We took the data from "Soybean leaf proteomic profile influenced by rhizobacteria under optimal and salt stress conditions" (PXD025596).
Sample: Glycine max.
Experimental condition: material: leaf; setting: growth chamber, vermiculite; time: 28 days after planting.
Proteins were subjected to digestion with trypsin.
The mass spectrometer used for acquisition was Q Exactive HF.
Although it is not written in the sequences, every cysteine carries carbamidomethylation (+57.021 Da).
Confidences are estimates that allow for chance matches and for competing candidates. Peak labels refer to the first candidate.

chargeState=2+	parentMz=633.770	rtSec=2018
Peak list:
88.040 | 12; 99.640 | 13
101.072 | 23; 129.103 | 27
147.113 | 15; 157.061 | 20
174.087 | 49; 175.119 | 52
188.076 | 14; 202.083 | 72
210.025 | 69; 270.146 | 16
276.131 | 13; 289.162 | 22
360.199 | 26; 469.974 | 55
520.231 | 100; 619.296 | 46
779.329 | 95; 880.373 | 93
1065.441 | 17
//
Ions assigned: 175.119 is y1 +R; 289.162 is y2 +N; 360.199 is y3 +A; 520.231 is y4 +C; 619.296 is y5 +V; 779.329 is y6 +C; 880.373 is y7 +T; 1065.441 is y9 +GQ; 202.083 is b2 +NS; 174.087 is a2; 101.072 is imm(Q)
Interpretation: NSGQTCVCANR
Match confidence: high
Other possibilities: nothing close
Elemental formula: C46H79N19O19S2
Cleavages seen: 8 of 10
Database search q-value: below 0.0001